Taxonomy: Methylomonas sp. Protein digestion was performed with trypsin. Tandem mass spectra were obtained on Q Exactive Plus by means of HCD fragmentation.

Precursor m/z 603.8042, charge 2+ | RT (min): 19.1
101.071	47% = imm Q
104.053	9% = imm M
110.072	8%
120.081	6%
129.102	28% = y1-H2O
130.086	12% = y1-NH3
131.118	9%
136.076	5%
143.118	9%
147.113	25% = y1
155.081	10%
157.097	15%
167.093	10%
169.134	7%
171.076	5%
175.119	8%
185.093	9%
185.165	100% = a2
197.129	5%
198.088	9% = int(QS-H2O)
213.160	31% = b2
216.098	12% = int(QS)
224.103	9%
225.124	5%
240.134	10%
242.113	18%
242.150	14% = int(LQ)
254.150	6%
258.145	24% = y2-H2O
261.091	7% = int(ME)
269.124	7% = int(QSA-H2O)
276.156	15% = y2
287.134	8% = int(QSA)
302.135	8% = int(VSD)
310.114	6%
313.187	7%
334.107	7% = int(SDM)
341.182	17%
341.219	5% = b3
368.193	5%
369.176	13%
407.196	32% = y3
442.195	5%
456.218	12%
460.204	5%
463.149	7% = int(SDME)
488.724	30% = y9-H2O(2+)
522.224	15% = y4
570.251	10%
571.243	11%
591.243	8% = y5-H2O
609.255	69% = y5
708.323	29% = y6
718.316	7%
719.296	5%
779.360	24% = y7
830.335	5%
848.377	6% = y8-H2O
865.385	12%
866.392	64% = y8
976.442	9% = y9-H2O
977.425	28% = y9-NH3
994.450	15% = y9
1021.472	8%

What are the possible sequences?
VLQSAVSDMEK
Certainty: 0.99

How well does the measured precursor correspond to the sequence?
Calculation gives m/z 603.8054, hence an error of -1.9 ppm.

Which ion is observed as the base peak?
m/z 185.165 is assigned as a2, that is, the first 2 residues (VL), charge 1+, minus CO.

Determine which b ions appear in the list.
b2 and b3.